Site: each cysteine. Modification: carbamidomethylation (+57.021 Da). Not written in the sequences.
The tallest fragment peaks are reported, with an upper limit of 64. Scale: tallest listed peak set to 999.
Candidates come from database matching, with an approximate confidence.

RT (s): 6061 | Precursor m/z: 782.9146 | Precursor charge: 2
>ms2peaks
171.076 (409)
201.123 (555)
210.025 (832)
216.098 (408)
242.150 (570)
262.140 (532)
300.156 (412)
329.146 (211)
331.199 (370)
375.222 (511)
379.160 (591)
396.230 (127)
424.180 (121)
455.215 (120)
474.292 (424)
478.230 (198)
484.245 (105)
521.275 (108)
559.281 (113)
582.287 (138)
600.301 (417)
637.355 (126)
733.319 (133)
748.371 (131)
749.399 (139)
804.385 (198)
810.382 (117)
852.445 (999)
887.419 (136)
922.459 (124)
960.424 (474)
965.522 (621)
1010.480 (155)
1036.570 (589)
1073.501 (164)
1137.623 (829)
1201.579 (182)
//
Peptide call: ADLQTAISQYVIDK - 0.99
Elemental formula: C69H113N17O24
Mass error: +0.1 ppm
Explained intensity: 64%
Cleavages seen: 9 of 13
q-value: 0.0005
Precursor neutral mass: 1563.815 Da
Ion assignments: int IS = 201.123; int SQ = 216.098; int LQ = 242.150; y2+ = 262.140; b3+ = 300.156; y3+ = 375.222; int SQY = 379.160; y4+ = 474.292; int SQYV = 478.230; b6-H2O+ = 582.287; b6+ = 600.301; y5+ = 637.355; y7+ = 852.445; y8+ = 965.522; y9+ = 1036.570; y10+ = 1137.623

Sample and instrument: The material is from Salmo salar. Conditions of this sample: material: blood plasma. The sample was digested using trypsin. The mass spectrometer used for acquisition was Q Exactive.